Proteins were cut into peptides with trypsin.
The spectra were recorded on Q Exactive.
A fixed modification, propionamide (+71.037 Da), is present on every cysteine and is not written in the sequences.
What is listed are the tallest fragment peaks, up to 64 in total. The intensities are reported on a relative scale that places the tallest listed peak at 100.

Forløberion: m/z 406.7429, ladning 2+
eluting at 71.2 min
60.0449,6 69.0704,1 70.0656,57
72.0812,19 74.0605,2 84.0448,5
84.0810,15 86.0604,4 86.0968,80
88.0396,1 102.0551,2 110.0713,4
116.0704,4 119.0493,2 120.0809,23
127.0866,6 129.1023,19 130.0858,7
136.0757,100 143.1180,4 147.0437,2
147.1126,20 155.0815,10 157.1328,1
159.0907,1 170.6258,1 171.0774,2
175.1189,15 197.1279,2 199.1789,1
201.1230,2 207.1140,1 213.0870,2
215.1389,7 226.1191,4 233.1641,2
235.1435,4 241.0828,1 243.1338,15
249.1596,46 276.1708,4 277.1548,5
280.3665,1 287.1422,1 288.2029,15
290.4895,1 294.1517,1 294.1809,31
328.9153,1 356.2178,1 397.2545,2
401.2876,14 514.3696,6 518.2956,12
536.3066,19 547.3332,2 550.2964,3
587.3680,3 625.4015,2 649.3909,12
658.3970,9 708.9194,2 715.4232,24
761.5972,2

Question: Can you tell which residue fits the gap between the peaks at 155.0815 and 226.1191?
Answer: That is a gap of 71.0376, so it matches alanine (A) (residue mass 71.0371).

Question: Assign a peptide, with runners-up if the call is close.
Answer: PGAWILR
Match probability: 0.99
Also possible: none

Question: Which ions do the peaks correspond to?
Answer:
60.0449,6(?) 69.0704,1(?) 70.0656,57(P immonium)
72.0812,19(?) 74.0605,2(?) 84.0448,5(?)
84.0810,15(?) 86.0604,4(?) 86.0968,80(L/I immonium)
88.0396,1(?) 102.0551,2(?) 110.0713,4(?)
116.0704,4(?) 119.0493,2(?) 120.0809,23(?)
127.0866,6(a2) 129.1023,19(?) 130.0858,7(?)
136.0757,100(?) 143.1180,4(?) 147.0437,2(?)
147.1126,20(?) 155.0815,10(b2) 157.1328,1(?)
159.0907,1(W immonium) 170.6258,1(?) 171.0774,2(?)
175.1189,15(y1) 197.1279,2(?) 199.1789,1(?)
201.1230,2(?) 207.1140,1(?) 213.0870,2(?)
215.1389,7(?) 226.1191,4(b3) 233.1641,2(?)
235.1435,4(?) 241.0828,1(?) 243.1338,15(?)
249.1596,46(?) 276.1708,4(?) 277.1548,5(?)
280.3665,1(?) 287.1422,1(?) 288.2029,15(y2)
290.4895,1(?) 294.1517,1(?) 294.1809,31(?)
328.9153,1(?) 356.2178,1(?) 397.2545,2(?)
401.2876,14(y3) 514.3696,6(?) 518.2956,12(?)
536.3066,19(?) 547.3332,2(?) 550.2964,3(?)
587.3680,3(y4) 625.4015,2(?) 649.3909,12(?)
658.3970,9(y5) 708.9194,2(?) 715.4232,24(y6)
761.5972,2(?)

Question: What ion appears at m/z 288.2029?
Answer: It is y2 at m/z 288.2029: the last 2 residues (LR), charge 1+.

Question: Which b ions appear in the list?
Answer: b2 and b3.

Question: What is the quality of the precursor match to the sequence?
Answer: Calculation gives m/z 406.7425, hence an error of +1.0 ppm.

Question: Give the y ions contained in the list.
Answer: y1, y2, y3, y4, y5 and y6.